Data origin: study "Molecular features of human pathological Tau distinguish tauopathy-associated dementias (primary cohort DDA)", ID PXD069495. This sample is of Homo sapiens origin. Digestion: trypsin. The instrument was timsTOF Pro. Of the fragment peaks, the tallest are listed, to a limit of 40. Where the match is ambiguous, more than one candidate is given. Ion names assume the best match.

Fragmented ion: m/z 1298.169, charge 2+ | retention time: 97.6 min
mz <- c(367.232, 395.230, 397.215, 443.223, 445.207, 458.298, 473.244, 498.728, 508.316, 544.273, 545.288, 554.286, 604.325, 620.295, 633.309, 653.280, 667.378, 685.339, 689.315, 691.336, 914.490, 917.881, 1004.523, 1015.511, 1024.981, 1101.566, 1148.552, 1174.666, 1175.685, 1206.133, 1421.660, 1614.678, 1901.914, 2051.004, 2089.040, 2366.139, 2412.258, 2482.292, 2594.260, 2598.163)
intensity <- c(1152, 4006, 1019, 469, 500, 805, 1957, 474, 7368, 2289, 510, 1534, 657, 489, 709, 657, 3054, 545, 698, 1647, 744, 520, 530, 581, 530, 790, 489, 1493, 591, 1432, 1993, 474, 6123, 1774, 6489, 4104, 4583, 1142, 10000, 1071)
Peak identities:
367.232,a4
395.230,b4
473.244,y3
508.316,b5
667.378,internal PLSQQI
689.315,y5
1206.133,y21 2+
1421.660,y12
2482.292,y22
Proposed peptides:
1. [+42.0106]-AAPLIPLSQQIPTGNSLYESYYK	90%
PTMs: acetylation on the N-terminus
Formula: C120H183N27O37
Calculated mass: 2594.3268 Da
Explained intensity: 30%
Organism: Homo sapiens